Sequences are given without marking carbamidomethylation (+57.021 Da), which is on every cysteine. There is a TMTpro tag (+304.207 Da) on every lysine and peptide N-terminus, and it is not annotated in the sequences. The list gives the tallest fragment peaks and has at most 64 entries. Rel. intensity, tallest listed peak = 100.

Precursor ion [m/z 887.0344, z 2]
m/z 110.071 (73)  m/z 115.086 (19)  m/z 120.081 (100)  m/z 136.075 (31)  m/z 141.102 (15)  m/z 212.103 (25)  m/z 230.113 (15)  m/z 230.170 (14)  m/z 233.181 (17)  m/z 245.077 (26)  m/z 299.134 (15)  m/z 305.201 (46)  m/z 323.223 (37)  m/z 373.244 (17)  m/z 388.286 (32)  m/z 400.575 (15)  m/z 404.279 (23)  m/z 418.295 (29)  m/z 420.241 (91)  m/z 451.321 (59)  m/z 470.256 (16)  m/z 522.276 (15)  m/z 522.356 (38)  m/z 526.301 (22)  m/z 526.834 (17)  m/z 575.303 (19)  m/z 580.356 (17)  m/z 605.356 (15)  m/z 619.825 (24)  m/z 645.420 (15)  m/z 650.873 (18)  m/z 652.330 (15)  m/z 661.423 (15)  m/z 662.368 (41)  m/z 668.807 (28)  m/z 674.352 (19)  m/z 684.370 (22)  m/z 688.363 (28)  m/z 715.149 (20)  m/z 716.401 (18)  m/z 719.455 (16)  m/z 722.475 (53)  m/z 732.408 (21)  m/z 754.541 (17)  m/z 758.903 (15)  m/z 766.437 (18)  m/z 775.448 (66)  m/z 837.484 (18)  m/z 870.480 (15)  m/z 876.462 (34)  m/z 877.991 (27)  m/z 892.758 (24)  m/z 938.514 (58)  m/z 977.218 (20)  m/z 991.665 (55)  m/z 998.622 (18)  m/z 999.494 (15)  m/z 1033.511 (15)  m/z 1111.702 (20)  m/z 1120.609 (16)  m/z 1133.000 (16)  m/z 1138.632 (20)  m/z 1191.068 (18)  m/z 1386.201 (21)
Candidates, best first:
1. DLELYISIAK	firm, 99%
Mods: only the fixed ones; Chemical formula: C70[13C]14H139N13[15N]4O23; Intensity explained: 28%; Bonds covered: 8 of 9; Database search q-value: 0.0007; Protein match: Focadhesin (FOCAD, Q5VW36); Residues: 1549-1558; Neutral mass: 1772.054 Da; Order not fixed by the main ion series: L2-E3
Assignments:
420.241 b1
775.448 b4
451.321 y1
938.514 b5
722.475 y4
662.368 b3
522.356 y2
136.075 imm. Y
1138.632 b7
1111.702 y7
998.622 y6

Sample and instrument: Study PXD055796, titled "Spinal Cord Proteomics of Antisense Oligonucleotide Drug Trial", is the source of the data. Species: Homo sapiens. Conditions of this sample: run type: fraction series; material: spinal cord tissue; extract: high-pH reversed-phase peptide fraction; fraction: 06. Digestion: trypsin. Instrument and fragmentation method: Orbitrap Astral, HCD.